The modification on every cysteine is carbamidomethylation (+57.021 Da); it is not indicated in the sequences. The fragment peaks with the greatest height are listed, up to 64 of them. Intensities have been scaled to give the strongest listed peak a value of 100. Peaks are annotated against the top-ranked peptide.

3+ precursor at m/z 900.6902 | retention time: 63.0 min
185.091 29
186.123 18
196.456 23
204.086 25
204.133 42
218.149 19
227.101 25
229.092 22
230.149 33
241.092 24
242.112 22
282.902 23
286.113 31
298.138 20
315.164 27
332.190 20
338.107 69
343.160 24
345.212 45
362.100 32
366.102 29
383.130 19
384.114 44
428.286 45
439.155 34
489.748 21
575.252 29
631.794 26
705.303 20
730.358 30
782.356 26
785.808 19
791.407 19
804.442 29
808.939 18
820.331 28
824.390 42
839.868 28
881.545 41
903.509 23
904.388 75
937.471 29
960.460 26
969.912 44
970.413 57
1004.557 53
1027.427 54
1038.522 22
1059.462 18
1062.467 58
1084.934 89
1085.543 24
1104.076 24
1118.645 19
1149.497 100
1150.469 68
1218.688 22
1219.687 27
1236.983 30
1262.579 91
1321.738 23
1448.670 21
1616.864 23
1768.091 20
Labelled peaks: y11 (1149.50); y12 (1262.58); y20^2+ (1084.93); y17^2+ (904.39); y21^2+ (1150.47); y10 (1062.47); y18^2+ M+1 (970.41); y19^2+ (1027.43); b5-NH3 (384.11); y18^2+ (969.91); y2 (204.13); internal-DMD (362.10); b4 (286.11); y11^2+ (575.25); y16^2+ (839.87); y7 (820.33); y3-NH3 (315.16); y12^2+ (631.79); y15^2+ (782.36); b3 (229.09); y14 (1448.67); y3 (332.19); y6 (705.30); b5-H2O (383.13); y2-H2O (186.12)
Top candidate: GGNGDMDDMEDDSVLSGGKDDEEQGK (secure)
PTMs: none | Formula: C103H162N30O51S2 | Calculated mass: 2699.0447 Da | Share of listed intensity explained: 49% | Cleavages seen: 17 of 25 | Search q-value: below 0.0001 | Protein: SWI/SNF related, matrix associated, actin dependent regulator of chromatin subfamily c member 2 (smarcc1a, A0A671UVZ3) | Position in protein: 398-423 | Taxon: Sparus aurata | Observed mass: 2699.049 Da

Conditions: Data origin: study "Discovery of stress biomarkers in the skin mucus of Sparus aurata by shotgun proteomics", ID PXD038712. The sample was obtained from Sparus aurata. Sample conditions: material: skin mucus; treatment: hypoxia. Protease used: trypsin. Acquisition was done on Q Exactive.